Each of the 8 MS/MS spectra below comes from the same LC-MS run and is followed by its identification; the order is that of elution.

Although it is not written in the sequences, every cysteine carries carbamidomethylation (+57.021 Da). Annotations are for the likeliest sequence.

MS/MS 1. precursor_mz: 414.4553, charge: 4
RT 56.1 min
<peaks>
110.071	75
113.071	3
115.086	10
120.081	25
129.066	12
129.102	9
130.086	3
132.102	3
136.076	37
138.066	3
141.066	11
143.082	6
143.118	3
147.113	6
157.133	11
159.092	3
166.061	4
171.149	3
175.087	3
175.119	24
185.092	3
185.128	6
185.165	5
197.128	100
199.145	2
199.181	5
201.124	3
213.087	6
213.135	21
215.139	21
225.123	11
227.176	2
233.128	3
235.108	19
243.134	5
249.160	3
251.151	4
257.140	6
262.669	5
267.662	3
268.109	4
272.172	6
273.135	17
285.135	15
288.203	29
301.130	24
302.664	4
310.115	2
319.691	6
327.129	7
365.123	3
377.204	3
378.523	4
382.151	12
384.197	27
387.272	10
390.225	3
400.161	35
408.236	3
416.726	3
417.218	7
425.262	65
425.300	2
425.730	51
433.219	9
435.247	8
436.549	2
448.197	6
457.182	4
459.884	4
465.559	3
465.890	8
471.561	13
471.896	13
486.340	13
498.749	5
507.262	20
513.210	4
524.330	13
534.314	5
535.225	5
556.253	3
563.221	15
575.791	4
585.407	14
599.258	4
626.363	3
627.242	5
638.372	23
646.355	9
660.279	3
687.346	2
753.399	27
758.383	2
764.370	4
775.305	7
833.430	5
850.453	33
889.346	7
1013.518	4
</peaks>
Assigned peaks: 175.12: y(1) | 288.20: y(2) | 425.26: y(3) | 213.14: y(3)^2 | 524.33: y(4) | 262.67: y(4)^2 | 638.37: y(5) | 319.69: y(5)^2 | 753.40: y(6) | 377.20: y(6)^2 | 850.45: y(7) | 425.73: y(7)^2 | 1013.52: y(8) | 507.26: y(8)^2 | 575.79: y(9)^2 | 384.20: y(9)^3 | 433.22: y(10)^3 | 471.56: y(11)^3 | 243.13: b(2) | 408.24: y(3)-NH3 | 833.43: y(7)-NH3 | 416.73: y(7)-H2O^2 | 417.22: y(7)-NH3^2 | 498.75: y(8)-NH3^2 | 225.12: b(2)-H2O | 215.14: a(2) | 185.09: internal-PD-CO | 213.09: internal-PD | 251.15: internal-HL | 257.14: internal-FH-CO | 273.14: internal-HY-CO | 285.14: internal-FH | 301.13: internal-HY | 327.13: internal-PDN | 400.16: internal-DFH | 448.20: internal-FHY | 513.21: internal-HYPD | 563.22: internal-DFHY | 110.07: imm H | 120.08: imm F | 136.08: imm Y | 471.90: y(11)^3 M+1
Candidate sequences:
  ELDFHYPDNVHLR, firm, 99%
Precursor mass error: +1.3 ppm
Backbone bonds with an ion: 11 of 12

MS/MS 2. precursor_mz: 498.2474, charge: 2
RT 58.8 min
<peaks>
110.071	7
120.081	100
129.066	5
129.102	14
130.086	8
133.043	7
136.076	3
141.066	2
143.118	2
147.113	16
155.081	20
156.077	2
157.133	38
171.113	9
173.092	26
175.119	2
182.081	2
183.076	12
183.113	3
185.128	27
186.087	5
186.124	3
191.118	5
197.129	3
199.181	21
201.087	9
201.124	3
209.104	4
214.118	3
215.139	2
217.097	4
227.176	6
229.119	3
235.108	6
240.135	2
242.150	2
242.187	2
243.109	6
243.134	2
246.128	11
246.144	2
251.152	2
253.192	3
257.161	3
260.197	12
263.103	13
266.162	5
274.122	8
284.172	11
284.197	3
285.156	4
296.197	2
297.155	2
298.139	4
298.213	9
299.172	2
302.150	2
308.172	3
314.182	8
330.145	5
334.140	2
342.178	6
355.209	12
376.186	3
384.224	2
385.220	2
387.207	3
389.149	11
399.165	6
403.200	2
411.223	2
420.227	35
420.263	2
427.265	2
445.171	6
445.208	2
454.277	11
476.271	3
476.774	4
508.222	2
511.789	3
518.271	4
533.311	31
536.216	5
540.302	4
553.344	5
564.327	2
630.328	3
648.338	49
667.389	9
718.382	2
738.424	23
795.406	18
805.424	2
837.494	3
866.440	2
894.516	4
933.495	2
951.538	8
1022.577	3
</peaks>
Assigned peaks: 147.11: y(1) | 260.20: y(2) | 420.23: y(3) | 533.31: y(4) | 648.34: y(5) | 795.41: y(6) | 866.44: y(7) | 201.09: b(2) | 129.10: y(1)-H2O | 130.09: y(1)-NH3 | 242.19: y(2)-H2O | 403.20: y(3)-NH3 | 630.33: y(5)-H2O | 183.08: b(2)-H2O | 330.15: b(3)-H2O | 445.17: b(4)-H2O | 173.09: a(2) | 201.12: internal-DI-CO | 229.12: internal-DI | 235.11: internal-FD-CO | 246.13: internal-IC-CO | 263.10: internal-FD | 274.12: internal-IC | 334.14: internal-AFD | 376.19: internal-FDI | 387.21: internal-ICL | 389.15: internal-DIC | 536.22: internal-FDIC | 120.08: imm F | 133.04: imm C(cam)
Candidate sequences:
  EAFDICLK, firm, 99%
Precursor mass error: +0.9 ppm
Backbone bonds with an ion: 7 of 7
Probable second peptide in the scan: ALIIGAGGVANVVAHK (3+, m/z 497.30): 185.13: b(2) | 284.17: y(2) | 298.21: b(3) | 355.21: y(3) | 454.28: y(4) | 553.34: y(5) | 667.39: y(6) | 738.42: y(7) | 837.49: y(8) | 894.52: y(9) | 951.54: y(10) | 1022.58: y(11)

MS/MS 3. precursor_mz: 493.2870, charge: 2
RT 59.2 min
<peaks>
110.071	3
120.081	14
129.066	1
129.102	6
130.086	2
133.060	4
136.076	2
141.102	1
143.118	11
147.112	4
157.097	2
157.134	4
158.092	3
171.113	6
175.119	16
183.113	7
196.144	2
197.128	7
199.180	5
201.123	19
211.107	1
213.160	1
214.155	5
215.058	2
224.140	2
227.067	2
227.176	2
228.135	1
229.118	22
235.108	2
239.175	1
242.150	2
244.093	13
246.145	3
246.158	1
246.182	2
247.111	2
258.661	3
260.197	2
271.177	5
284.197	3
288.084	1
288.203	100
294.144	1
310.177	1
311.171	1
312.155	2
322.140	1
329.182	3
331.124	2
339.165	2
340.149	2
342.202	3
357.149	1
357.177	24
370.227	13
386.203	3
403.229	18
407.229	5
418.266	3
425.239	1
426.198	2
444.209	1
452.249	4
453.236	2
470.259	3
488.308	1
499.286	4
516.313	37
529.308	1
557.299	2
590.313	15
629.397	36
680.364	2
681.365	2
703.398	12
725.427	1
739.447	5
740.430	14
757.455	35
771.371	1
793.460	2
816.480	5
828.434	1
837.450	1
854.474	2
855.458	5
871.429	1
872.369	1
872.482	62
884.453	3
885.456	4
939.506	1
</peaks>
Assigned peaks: 175.12: y(1) | 288.20: y(2) | 403.23: y(3) | 516.31: y(4) | 258.66: y(4)^2 | 629.40: y(5) | 757.46: y(6) | 872.48: y(7) | 229.12: b(2) | 357.18: b(3) | 470.26: b(4) | 158.09: y(1)-NH3 | 271.18: y(2)-NH3 | 386.20: y(3)-NH3 | 499.29: y(4)-NH3 | 739.45: y(6)-H2O | 740.43: y(6)-NH3 | 370.23: y(6)-H2O^2 | 854.47: y(7)-H2O | 855.46: y(7)-NH3 | 211.11: b(2)-H2O | 339.17: b(3)-H2O | 340.15: b(3)-NH3 | 452.25: b(4)-H2O | 453.24: b(4)-NH3 | 680.36: b(6)-H2O | 201.12: a(2) | 329.18: a(3) | 199.18: internal-IL-CO | 214.16: internal-QI-CO | 227.18: internal-IL | 242.15: internal-QI | 244.09: internal-DQ | 342.20: internal-ILD
Candidate sequences:
  IDQILDLR, firm, 99%
Precursor mass error: -1.0 ppm
Backbone bonds with an ion: 7 of 7

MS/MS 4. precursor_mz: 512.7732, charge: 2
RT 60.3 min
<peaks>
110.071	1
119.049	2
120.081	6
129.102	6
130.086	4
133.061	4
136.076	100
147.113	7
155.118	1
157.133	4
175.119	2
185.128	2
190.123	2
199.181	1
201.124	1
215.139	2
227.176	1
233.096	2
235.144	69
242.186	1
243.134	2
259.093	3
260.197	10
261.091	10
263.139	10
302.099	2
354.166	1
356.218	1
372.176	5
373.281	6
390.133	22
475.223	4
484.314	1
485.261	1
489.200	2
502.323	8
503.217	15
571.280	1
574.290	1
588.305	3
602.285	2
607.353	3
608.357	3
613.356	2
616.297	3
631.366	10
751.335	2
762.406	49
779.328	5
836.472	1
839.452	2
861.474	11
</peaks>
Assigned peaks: 147.11: y(1) | 260.20: y(2) | 373.28: y(3) | 502.32: y(4) | 631.37: y(5) | 762.41: y(6) | 861.47: y(7) | 263.14: b(2) | 129.10: y(1)-H2O | 130.09: y(1)-NH3 | 242.19: y(2)-H2O | 484.31: y(4)-H2O | 613.36: y(5)-H2O | 235.14: a(2) | 199.18: internal-LL-CO | 215.14: internal-EL-CO | 227.18: internal-LL | 233.10: internal-ME-CO | 243.13: internal-EL | 259.09: internal-EE | 261.09: internal-ME | 354.17: internal-EEL-H2O | 356.22: internal-ELL | 372.18: internal-EEL | 390.13: internal-MEE | 485.26: internal-EELL | 489.20: internal-VMEE | 503.22: internal-MEEL | 136.08: imm Y
Candidate sequences:
  YVMEELLK, firm, 99%
Precursor mass error: +0.8 ppm
Backbone bonds with an ion: 7 of 7

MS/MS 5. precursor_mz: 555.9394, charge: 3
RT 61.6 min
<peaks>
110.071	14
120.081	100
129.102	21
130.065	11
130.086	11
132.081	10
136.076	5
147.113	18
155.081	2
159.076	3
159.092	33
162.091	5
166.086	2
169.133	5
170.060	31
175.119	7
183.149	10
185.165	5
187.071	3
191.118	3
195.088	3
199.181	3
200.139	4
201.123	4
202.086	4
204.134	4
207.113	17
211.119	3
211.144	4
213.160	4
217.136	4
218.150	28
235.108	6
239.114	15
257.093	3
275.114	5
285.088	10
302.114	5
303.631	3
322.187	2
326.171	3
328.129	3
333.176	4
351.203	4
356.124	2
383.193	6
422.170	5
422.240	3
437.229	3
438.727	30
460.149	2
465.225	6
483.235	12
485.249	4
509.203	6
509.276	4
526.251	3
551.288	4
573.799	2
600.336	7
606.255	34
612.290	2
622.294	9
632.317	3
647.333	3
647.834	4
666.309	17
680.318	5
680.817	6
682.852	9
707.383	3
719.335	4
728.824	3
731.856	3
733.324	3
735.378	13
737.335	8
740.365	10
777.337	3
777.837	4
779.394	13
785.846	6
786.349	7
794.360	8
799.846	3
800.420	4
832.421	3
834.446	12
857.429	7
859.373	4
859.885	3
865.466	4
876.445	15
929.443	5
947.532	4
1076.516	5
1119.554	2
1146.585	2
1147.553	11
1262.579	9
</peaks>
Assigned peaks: 147.11: y(1) | 218.15: y(2) | 333.18: y(3) | 600.34: y(6) | 509.28: y(9)^2 | 1146.59: y(10) | 573.80: y(10)^2 | 647.33: y(11)^2 | 682.85: y(12)^2 | 740.37: y(13)^2 | 302.11: b(2) | 129.10: y(1)-H2O | 130.09: y(1)-NH3 | 200.14: y(2)-H2O | 201.12: y(2)-NH3 | 731.86: y(13)-NH3^2 | 383.19: internal-PGLD | 120.08: imm F | 159.09: imm W | 647.83: y(11)^2 M+1
Candidate sequences:
  WDAFENRFPGLDAK, firm, 99%
Precursor mass error: +1.0 ppm
Backbone bonds with an ion: 9 of 13
Probable second peptide in the scan: FSPLDEAFGK (2+, m/z 555.78): 204.13: y(2) | 235.11: b(2) | 351.20: y(3) | 422.24: y(4) | 666.31: y(6) | 779.39: y(7) | 876.45: y(8)

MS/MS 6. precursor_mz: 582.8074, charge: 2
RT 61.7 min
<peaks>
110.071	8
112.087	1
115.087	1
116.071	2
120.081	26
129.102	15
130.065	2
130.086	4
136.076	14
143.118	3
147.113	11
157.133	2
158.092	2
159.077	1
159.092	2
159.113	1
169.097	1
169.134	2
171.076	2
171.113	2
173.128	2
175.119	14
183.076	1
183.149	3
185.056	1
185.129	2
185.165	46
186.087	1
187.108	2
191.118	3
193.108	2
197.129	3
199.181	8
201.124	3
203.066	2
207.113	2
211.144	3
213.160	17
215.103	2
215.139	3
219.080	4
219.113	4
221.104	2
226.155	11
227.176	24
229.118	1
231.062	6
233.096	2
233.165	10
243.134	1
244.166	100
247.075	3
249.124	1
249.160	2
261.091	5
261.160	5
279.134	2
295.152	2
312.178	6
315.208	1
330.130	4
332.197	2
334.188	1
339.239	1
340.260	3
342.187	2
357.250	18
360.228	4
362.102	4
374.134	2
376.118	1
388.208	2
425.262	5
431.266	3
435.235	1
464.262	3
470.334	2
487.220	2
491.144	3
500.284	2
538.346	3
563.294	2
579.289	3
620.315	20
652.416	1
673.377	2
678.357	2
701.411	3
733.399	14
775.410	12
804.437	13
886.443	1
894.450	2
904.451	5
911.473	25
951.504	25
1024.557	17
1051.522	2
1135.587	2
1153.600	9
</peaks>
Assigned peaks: 175.12: y(1) | 464.26: y(4) | 579.29: y(5) | 678.36: y(6) | 775.41: y(7) | 388.21: y(7)^2 | 904.45: y(8) | 1051.52: y(9) | 261.16: b(2) | 158.09: y(1)-NH3 | 886.44: y(8)-H2O | 233.17: a(2) | 112.09: imm R-NH3 | 120.08: imm F
Candidate sequences:
  IFEPVDAAFR, good, 90%
Precursor mass error: +2.3 ppm
Backbone bonds with an ion: 7 of 9

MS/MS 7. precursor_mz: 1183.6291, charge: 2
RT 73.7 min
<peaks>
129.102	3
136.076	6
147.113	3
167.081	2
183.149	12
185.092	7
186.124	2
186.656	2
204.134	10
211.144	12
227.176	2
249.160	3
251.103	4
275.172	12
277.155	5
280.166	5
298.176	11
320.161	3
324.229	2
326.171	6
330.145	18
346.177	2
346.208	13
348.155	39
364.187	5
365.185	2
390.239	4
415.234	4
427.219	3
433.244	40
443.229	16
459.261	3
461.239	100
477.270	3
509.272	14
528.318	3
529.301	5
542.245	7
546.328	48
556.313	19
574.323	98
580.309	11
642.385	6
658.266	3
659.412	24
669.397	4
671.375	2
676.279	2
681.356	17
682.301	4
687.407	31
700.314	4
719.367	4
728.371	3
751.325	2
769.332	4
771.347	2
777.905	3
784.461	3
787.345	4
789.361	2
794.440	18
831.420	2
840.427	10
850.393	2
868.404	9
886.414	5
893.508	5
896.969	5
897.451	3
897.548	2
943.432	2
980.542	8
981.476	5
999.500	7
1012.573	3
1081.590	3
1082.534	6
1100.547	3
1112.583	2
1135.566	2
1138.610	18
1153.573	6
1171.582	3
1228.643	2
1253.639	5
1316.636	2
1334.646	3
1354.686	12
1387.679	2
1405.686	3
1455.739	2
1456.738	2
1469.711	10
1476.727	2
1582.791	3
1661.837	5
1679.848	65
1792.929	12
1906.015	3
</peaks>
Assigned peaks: 147.11: y(1) | 204.13: y(2) | 275.17: y(3) | 346.21: y(4) | 509.27: y(5) | 580.31: y(6) | 681.36: y(7) | 794.44: y(8) | 893.51: y(9) | 980.54: y(10) | 1081.59: y(11) | 1138.61: y(12) | 1253.64: y(13) | 1354.69: y(14) | 1469.71: y(15) | 1582.79: y(16) | 1679.85: y(17) | 840.43: y(17)^2 | 1792.93: y(18) | 896.97: y(18)^2 | 1906.02: y(19) | 211.14: b(2) | 298.18: b(3) | 461.24: b(4) | 574.32: b(5) | 687.41: b(6) | 784.46: b(7) | 897.55: b(8) | 1012.57: b(9) | 1228.64: b(11) | 129.10: y(1)-H2O | 186.12: y(2)-H2O | 1661.84: y(17)-H2O | 831.42: y(17)-H2O^2 | 280.17: b(3)-H2O | 443.23: b(4)-H2O | 556.31: b(5)-H2O | 669.40: b(6)-H2O | 1455.74: b(14)-H2O | 183.15: a(2) | 433.24: a(4) | 546.33: a(5) | 659.41: a(6) | 167.08: internal-PS-H2O | 185.09: internal-PS | 227.18: internal-IL | 249.16: internal-YI-CO | 251.10: internal-SY | 277.16: internal-YI | 324.23: internal-ILP | 326.17: internal-PID | 330.15: internal-PSY-H2O | 346.18: internal-SYI-H2O | 348.16: internal-PSY | 364.19: internal-SYI | 390.24: internal-YIL | 427.22: internal-PIDT | 477.27: internal-SYIL | 542.25: internal-PIDTD | 671.38: internal-PSYILP | 136.08: imm Y | 1456.74: b(14)-H2O M+1
Candidate sequences:
  IPSYILPIDTDGTSVLTAYAAGK, firm, 99%
Precursor mass error: +0.8 ppm
Backbone bonds with an ion: 21 of 22

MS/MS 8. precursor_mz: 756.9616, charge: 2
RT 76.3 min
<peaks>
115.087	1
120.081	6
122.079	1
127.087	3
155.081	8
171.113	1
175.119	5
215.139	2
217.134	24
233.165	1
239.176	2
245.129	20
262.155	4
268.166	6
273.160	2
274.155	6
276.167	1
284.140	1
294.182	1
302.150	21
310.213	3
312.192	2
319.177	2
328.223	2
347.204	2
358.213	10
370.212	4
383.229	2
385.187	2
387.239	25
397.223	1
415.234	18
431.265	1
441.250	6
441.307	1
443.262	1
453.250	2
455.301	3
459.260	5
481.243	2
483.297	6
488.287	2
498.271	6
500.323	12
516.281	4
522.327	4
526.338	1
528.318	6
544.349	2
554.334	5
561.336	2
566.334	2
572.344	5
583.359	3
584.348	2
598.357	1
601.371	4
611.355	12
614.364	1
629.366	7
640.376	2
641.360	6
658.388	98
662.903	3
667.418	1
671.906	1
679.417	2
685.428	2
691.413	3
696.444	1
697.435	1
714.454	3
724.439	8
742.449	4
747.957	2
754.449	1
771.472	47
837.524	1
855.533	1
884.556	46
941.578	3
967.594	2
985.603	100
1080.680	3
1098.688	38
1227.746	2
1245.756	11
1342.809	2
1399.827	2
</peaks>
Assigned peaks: 175.12: y(1) | 276.17: y(2) | 347.20: y(3) | 561.34: y(5) | 658.39: y(6) | 771.47: y(7) | 884.56: y(8) | 985.60: y(9) | 1098.69: y(10) | 1245.76: y(11) | 1342.81: y(12) | 671.91: y(12)^2 | 1399.83: y(13) | 171.11: b(2) | 268.17: b(3) | 415.23: b(4) | 528.32: b(5) | 629.37: b(6) | 742.45: b(7) | 855.53: b(8) | 443.26: y(4)-NH3 | 640.38: y(6)-H2O | 641.36: y(6)-NH3 | 754.45: y(7)-NH3 | 967.59: y(9)-H2O | 1080.68: y(10)-H2O | 1227.75: y(11)-H2O | 662.90: y(12)-H2O^2 | 691.41: y(13)-H2O^2 | 397.22: b(4)-H2O | 611.36: b(6)-H2O | 724.44: b(7)-H2O | 837.52: b(8)-H2O | 387.24: a(4) | 500.32: a(5) | 601.37: a(6) | 714.45: a(7) | 747.96: p-H2O^2 | 127.09: internal-GP-CO | 155.08: internal-GP | 215.14: internal-LT | 217.13: internal-PF-CO | 245.13: internal-PF | 294.18: internal-IPT-H2O | 302.15: internal-GPF | 310.21: internal-LTL-H2O | 312.19: internal-IPT | 328.22: internal-LTL | 358.21: internal-PFL | 383.23: internal-PTLA | 441.31: internal-LTLI | 459.26: internal-PFLT | 572.34: internal-PFLTL | 685.43: internal-PFLTLI | 120.08: imm F
Candidate sequences:
  IGPFLTLIPTLATR, firm, 99%
Precursor mass error: +0.7 ppm
Backbone bonds with an ion: 12 of 13

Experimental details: Digestion of the proteins employed trypsin. Instrument and fragmentation method: Orbitrap Exploris 480, HCD.